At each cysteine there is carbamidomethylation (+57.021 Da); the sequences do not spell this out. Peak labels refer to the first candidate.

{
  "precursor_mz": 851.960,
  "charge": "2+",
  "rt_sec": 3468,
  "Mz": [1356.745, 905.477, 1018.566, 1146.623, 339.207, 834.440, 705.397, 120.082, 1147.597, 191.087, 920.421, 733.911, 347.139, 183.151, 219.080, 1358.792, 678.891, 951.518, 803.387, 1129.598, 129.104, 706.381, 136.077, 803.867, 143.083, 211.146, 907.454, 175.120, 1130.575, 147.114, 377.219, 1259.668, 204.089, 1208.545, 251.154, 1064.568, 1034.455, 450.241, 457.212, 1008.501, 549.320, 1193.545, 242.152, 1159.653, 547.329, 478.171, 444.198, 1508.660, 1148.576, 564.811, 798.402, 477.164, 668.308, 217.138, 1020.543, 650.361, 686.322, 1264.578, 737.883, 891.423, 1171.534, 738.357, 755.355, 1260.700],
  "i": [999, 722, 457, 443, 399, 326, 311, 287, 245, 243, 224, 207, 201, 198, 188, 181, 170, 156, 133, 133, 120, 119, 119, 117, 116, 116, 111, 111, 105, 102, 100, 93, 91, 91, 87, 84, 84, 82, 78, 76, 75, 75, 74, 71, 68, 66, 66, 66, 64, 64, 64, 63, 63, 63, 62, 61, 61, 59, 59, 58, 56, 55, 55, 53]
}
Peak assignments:
175.120 y(1)
377.219 y(3)
547.329 y(5)
705.397 y(7)
834.440 y(8)
905.477 y(9)
1018.566 y(10)
1146.623 y(11)
1356.745 y(13)
678.891 y(13)++
219.080 b(2)
347.139 b(3)
444.198 b(4)
1129.598 y(11)-NH3
564.811 y(11)-H2O++
733.911 y(14)-H2O++
668.308 b(6)-NH3
191.087 a(2)
183.151 int. PI-CO
211.146 int. PI
242.152 int. IQ
339.207 int. QPI
Proposed sequence: SMQPIQIAEGTGITTR
Chance of being right: 0.90
Backbone bonds with an ion: 11 of 15
Taxon: Homo sapiens
Measured neutral mass: 1701.905 Da
Order taken from the database: S1-M2, G10-T11, G12-I13

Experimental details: The sample was taken from Homo sapiens. Experimental condition: strain: HK-2; material: cells; treatment: sodium oxalate. Cleaved with trypsin. The peptide ions were fragmented by HCD; the mass spectrometer was Q Exactive.